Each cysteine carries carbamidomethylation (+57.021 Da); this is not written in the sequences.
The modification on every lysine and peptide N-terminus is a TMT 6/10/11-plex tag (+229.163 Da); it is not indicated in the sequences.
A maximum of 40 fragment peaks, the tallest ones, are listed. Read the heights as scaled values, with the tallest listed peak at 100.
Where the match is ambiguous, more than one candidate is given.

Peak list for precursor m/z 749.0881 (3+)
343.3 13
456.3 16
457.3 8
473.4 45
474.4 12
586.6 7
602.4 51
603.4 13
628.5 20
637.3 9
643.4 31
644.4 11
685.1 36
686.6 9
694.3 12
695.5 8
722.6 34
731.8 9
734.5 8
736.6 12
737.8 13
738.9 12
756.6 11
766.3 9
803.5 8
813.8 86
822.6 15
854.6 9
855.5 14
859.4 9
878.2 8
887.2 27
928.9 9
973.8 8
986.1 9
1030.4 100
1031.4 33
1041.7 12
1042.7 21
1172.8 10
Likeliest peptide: IWTQDEAVTLGSIEPK (prob. 90%)
Modified residues: only the fixed ones | Calculated mass: 2244.2407 Da | Mass error: +0.8 ppm | Intensity explained: 56% | Bonds covered: 8 of 15 | Residues the ladder does not order: W2-A7, V8-T9, P15-K16
Peak annotations: y2+ = 473.4, y3+ = 602.4, y9+ = 1172.8, b1+ = 343.3, b9++ = 637.3, b10++ = 694.3, b11++ = 722.6, b12++ = 766.3, b13++ = 822.6, b14++ = 887.2, y2-NH3+ = 456.3, b5-H2O+ = 855.5, b9-H2O++ = 628.5, b10-H2O++ = 685.1, b13-H2O++ = 813.8, b14-H2O++ = 878.2, y14++ or y6+ = 859.4, y2+ iso1 = 474.4, y3+ iso1 = 603.4

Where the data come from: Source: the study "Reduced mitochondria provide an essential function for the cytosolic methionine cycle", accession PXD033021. Sample: Paratrimastix pyriformis. Experimental condition: material: cells; tmt channels: differential centrifugation subcellular fractions (LOPIT). For digestion, trypsin was used. The peptide ions were fragmented by CID; the mass spectrometer was Orbitrap Fusion. Low-resolution MS/MS; allow 0.5 m/z on fragment masses.